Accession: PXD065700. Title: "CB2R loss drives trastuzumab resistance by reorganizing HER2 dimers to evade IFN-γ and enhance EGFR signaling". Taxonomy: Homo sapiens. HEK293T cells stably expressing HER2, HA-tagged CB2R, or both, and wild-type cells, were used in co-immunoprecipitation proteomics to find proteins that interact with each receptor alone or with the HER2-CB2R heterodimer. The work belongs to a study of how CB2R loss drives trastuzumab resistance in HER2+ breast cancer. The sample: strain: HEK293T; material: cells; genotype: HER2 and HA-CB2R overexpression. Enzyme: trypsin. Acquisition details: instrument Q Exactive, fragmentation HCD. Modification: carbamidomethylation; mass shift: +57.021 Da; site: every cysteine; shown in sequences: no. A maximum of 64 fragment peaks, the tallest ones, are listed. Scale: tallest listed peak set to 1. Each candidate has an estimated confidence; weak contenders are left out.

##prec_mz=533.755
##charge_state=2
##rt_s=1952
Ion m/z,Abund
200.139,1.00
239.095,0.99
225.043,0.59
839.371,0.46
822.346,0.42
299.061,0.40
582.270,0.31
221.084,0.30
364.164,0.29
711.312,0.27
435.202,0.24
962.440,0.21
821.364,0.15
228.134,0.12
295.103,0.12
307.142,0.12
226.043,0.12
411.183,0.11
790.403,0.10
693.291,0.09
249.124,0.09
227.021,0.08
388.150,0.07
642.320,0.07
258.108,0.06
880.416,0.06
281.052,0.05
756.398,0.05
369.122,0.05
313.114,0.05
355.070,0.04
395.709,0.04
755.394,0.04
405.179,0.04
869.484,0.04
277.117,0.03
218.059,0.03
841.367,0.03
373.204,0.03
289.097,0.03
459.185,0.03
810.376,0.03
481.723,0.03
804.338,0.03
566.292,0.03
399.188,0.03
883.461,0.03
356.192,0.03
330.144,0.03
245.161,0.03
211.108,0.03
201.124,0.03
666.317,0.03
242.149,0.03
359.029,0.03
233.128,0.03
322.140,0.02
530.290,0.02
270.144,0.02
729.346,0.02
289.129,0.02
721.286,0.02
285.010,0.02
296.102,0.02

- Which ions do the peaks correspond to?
  307.142 = y2, 364.164 = y3, 435.202 = y4, 582.270 = y5, 711.312 = y6, 839.371 = y7, 228.134 = b2, 356.192 = b3, 821.364 = y7-H2O, 822.346 = y7-NH3, 411.183 = y7-H2O²⁺, 211.108 = b2-NH3, 200.139 = a2, 218.059 = int GC, 242.149 = int IQ, 249.124 = int EF-CO, 258.108 = int QE, 277.117 = int EF, 289.097 = int AGC, 405.179 = int QEF

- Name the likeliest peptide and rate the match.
  1. NIQEFAGCK (99%)